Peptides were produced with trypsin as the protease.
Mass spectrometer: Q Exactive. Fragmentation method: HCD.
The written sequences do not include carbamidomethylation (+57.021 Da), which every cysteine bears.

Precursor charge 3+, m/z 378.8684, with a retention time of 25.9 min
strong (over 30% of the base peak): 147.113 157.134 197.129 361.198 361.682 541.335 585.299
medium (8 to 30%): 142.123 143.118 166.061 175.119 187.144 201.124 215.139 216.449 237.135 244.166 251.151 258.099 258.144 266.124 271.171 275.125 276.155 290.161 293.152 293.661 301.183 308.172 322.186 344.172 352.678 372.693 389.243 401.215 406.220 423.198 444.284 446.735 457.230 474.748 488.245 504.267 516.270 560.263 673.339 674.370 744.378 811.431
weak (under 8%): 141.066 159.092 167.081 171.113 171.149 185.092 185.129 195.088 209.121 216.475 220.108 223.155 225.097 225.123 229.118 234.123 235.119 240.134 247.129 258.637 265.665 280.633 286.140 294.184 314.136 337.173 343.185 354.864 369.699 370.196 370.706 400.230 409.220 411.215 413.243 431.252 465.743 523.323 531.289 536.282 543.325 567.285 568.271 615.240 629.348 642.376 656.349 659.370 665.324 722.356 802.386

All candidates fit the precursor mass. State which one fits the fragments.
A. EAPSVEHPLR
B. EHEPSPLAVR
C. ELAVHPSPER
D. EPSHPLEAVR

Answer: C
b and y ions matched in the spectrum: 1 for A, 1 for B, 10 for C and 3 for D.

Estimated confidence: confident
Peak assignments: {"175.119": "y1", "401.215": "y3", "488.245": "y4", "585.299": "y5", "293.152": "y5++", "722.356": "y6", "361.682": "y6++", "411.215": "y7++", "446.735": "y8++", "413.243": "b4", "567.285": "y5-H2O", "568.271": "y5-NH3", "352.678": "y6-H2O++", "225.123": "b2-H2O", "629.348": "b6-H2O", "215.139": "a2", "308.172": "int. AVH", "314.136": "int. SPE"}